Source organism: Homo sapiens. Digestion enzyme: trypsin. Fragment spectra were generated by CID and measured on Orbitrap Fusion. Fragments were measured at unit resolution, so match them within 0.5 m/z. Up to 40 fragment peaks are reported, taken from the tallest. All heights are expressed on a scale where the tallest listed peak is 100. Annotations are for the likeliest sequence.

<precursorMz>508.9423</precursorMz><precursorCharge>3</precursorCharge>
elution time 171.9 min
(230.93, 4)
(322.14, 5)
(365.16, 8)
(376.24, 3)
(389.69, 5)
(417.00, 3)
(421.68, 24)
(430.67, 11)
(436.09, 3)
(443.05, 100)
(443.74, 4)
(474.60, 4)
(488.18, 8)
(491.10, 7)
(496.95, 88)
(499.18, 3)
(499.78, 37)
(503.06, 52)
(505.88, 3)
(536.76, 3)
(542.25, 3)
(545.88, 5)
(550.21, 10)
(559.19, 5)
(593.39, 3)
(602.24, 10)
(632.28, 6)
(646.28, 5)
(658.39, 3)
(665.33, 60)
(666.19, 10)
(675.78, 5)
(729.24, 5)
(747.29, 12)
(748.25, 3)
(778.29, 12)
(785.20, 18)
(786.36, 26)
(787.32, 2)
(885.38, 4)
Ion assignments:
322.14: y(2)
550.21: y(4)
665.33: y(5)
778.29: y(6)
389.69: y(6)++
559.19: b(3)
646.28: b(4)
747.29: b(5)
430.67: b(6)++
488.18: b(7)++
545.88: b(8)++
602.24: b(9)++
675.78: b(10)++
365.16: b(5)-H2O++
421.68: b(6)-H2O++
536.76: b(8)-H2O++
593.39: b(9)-H2O++
503.06: precursor-H2O+++
666.19: y(5) isotope
748.25: b(5) isotope
Interpretation: [+229.1629]-SIESTLDDLFR (99%)
Modifications: a TMT 6/10/11-plex tag on the N-terminus
Mass error: +1.1 ppm
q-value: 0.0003
Protein match: Agrin (AGRN, O00468)
Species: Homo sapiens
Measured neutral mass: 1523.805 Da
Order not shown by the fragments: S1-E3